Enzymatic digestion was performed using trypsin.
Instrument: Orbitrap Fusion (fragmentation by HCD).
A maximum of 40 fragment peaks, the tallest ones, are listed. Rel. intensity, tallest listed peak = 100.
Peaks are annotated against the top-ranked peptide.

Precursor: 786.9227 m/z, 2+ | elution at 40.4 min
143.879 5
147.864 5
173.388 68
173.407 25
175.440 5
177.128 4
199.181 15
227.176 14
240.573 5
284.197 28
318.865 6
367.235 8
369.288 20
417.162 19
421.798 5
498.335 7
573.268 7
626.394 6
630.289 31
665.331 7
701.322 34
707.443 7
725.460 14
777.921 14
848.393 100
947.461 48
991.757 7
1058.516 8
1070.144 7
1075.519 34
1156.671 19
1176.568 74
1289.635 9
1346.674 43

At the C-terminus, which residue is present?
Residue: aspartate (D).

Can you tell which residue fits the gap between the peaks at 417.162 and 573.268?
gap=156.106; residue=arginine (R); residue mass=156.101

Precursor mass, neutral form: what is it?
Multiplying (m/z − 1.00728) by 2 gives a neutral mass of 1571.831 Da.

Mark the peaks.
199.181 [a2] | 227.176 [b2] | 284.197 [b3] | 417.162 [y4] | 498.335 [b5] | 573.268 [y5] | 626.394 [b6] | 630.289 [y6] | 665.331 [y13-NH3^2+] | 701.322 [y7] | 707.443 [b7-H2O] | 725.460 [b7] | 777.921 [p-H2O^2+] | 848.393 [y8] | 947.461 [y9] | 1075.519 [y10] | 1156.671 [b11] | 1176.568 [y11] | 1289.635 [y12] | 1346.674 [y13]

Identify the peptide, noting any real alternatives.
- LLGLTQVFAGRPEGD: secure

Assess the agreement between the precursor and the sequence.
Theoretical m/z = 786.9227, thus error = +0.1 ppm.

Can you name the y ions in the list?
y4, y5, y6, y7, y8, y9, y10, y11, y12 and y13.

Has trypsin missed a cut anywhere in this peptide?
None.